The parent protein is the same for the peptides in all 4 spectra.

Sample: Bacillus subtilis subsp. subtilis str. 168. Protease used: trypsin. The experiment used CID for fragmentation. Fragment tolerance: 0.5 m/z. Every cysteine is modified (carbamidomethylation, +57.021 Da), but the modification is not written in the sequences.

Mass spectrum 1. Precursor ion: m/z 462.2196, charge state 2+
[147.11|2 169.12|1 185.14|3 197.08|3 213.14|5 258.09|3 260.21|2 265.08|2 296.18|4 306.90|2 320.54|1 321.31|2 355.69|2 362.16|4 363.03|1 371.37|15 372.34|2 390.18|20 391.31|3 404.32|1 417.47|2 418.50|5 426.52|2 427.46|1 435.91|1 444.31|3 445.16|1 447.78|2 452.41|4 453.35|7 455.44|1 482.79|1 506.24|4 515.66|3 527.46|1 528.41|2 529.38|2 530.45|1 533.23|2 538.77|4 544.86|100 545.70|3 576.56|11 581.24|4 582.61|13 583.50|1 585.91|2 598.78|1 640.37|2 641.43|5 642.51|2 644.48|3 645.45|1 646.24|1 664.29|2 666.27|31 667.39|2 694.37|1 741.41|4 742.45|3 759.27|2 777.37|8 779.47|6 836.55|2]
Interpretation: SGLCDMIK
Probability correct: 99%
Labelled peaks:
ion	m/z
y1	147.11
y2	260.21
y4	506.24
y5	666.27
y6	779.47
y7	836.55
b3	258.09
b7	777.37
b7-H2O	759.27
y6 2+ or a4	390.18
parent-H2O 2+	453.35
y5 M+1	667.39

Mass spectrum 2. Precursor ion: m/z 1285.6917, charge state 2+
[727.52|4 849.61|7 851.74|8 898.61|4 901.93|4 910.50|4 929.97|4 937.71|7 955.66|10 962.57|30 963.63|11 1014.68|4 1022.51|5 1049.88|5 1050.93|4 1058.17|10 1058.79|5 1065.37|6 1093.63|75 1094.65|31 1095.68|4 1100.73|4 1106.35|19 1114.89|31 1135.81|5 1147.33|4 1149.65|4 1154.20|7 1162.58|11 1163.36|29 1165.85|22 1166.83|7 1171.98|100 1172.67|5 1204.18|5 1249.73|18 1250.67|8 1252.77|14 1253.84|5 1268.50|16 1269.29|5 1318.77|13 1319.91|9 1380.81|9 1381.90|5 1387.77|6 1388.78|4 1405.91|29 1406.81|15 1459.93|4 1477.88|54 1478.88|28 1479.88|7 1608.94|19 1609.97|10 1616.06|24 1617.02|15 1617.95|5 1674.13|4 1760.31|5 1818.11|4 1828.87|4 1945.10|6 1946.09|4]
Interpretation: LEELGVHAIMPGASPIGSGQGILNPL
Probability correct: 99%
Labelled peaks:
ion	m/z
y9	898.61
y10	955.66
y12	1165.85
y13	1252.77
y15	1380.81
y16	1477.88
y17	1608.94
b8	849.61
b9	962.57
b10	1093.63
b13	1318.77
b14	1405.91
b16	1616.06
b20	1945.10
b22 2+	1058.17
b23 2+	1114.89
b24 2+	1171.98
y10-H2O	937.71
y16-H2O	1459.93
b11-H2O	1172.67
b14-H2O	1387.77
b9 M+1	963.63
b10 M+1	1094.65
y12 M+1	1166.83
y13 M+1	1253.84
b13 M+1	1319.91
y15 M+1	1381.90
b14 M+1	1406.81
y16 M+1	1478.88
y17 M+1	1609.97
b16 M+1	1617.02
b20 M+1	1946.09

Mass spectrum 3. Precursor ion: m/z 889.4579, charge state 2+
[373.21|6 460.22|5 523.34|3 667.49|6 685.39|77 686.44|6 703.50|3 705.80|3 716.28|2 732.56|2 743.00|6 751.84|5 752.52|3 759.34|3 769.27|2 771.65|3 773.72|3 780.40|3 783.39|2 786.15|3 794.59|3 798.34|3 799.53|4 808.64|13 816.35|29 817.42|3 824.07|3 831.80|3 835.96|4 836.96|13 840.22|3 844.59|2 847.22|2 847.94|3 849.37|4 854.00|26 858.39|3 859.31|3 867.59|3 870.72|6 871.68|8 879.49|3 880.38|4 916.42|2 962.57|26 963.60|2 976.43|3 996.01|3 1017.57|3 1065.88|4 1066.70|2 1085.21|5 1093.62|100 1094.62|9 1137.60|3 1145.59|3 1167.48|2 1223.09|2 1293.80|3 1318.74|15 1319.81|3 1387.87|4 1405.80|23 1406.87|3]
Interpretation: LEELGVHAIMPGASPIGS
Probability correct: 99%
Labelled peaks:
ion	m/z
y4	373.21
y5	460.22
y8	685.39
y9	816.35
y12	1137.60
y14	1293.80
b9	962.57
b10	1093.62
b13	1318.74
b14	1405.80
b16 2+	808.64
b17 2+	836.96
y9-H2O	798.34
y8 M+1	686.44
y9 M+1	817.42
b9 M+1	963.60
b10 M+1	1094.62
b13 M+1	1319.81

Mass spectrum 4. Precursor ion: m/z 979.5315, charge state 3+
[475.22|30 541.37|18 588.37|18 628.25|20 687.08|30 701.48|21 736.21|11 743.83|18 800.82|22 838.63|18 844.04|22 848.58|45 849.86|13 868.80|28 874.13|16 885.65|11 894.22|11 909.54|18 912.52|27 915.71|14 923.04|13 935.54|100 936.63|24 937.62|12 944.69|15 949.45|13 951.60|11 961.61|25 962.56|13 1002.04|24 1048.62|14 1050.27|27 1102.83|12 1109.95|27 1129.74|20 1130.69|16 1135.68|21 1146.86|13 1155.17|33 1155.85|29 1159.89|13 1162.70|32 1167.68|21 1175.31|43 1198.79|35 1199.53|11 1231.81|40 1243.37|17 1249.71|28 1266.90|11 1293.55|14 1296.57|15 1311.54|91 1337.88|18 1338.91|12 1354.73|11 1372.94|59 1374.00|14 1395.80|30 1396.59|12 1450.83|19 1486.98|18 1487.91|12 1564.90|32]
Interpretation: AIMPGASPIGSGQGILNPLNLSFIIEQAK
Probability correct: 99%
Labelled peaks:
ion	m/z
y4	475.22
y5	588.37
y6	701.48
y7	848.58
y8	935.54
y9	1048.62
y10	1162.70
y12	1372.94
y12 2+	687.08
y13	1486.98
y14 2+	800.82
y16 2+	885.65
y17 2+	949.45
y20 2+	1050.27
y22 2+	1155.17
y23 2+	1198.79
y26 2+	1311.54
b6	541.37
b7	628.25
b9	838.63
b13	1167.68
b15	1337.88
b16	1450.83
b17	1564.90
b24 2+	1175.31
b25 2+	1231.81
b26 2+	1296.57
b28 2+	1395.80
y8 M+1	936.63
b15 M+1	1338.91
y12 M+1	1374.00
y13 M+1	1487.91

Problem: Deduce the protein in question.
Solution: Thiazole synthase (thiG, O31618).

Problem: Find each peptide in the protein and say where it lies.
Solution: SGLCDMIK (91-98), LEELGVHAIMPGASPIGS (143-160), LEELGVHAIMPGASPIGSGQGILNPL (143-168), AIMPGASPIGSGQGILNPLNLSFIIEQAK (150-178).

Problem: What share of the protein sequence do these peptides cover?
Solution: Of 256 residues, they cover 44 (17%).